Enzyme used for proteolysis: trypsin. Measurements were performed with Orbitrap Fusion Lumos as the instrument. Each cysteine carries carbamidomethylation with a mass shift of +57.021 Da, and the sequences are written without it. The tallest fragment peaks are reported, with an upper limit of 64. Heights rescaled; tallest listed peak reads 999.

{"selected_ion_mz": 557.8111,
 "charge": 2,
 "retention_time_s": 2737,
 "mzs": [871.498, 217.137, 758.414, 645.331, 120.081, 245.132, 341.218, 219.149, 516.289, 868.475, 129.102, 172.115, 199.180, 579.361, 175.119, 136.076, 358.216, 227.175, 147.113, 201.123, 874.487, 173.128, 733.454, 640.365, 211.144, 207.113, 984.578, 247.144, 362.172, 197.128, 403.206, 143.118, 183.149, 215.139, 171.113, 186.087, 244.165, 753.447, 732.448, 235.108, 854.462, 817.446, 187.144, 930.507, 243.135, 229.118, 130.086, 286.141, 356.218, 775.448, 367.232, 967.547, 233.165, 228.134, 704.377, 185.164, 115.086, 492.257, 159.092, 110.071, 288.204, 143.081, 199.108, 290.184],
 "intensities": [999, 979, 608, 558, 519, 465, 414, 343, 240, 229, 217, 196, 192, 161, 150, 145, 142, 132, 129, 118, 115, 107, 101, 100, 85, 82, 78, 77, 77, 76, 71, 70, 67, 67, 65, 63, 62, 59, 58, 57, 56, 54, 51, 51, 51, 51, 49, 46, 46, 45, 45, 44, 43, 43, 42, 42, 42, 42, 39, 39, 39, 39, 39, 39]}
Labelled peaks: imm F at 120.08; y3 at 341.22; a2 at 219.15; y8 at 868.48; y1-H2O at 129.10; y1 at 147.11; y6 at 640.37; b2 at 247.14; b3 at 362.17; y2 at 244.17; y7 at 753.45; y1-NH3 at 130.09; internal N[Deamidated]LG at 286.14; y9 at 967.55
Interpretation: FVN[Deamidated]LGIEPPK 99%
Mods: deamidation on N3; Theoretical neutral mass: 1113.6070 Da; Error: +0.6 ppm; Explained intensity: 25%; Residues the ladder does not order: G5-E7